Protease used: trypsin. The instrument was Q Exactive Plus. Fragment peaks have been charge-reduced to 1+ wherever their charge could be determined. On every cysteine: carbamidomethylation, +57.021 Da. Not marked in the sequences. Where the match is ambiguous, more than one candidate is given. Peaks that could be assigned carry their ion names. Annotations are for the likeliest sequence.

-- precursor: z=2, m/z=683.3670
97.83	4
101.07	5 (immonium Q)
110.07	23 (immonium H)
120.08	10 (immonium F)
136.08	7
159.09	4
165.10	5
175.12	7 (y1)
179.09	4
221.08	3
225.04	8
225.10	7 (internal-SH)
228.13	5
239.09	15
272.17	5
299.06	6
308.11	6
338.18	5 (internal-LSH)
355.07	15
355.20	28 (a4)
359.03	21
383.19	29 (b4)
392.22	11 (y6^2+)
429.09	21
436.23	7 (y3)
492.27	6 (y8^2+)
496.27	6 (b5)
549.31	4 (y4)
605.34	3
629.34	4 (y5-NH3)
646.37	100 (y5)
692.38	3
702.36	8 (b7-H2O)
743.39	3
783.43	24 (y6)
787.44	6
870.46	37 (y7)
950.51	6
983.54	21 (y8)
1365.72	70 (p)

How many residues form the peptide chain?
It has 12 residues.

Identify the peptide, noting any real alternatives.
[Gln->pyro-Glu]-QSAILSHPIFNR
P(correct): 99%
Also possible: none

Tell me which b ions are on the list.
b4 and b5.

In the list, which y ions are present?
y1, y3, y4, y5, y6, y7 and y8.

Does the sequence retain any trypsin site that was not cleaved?
No, none.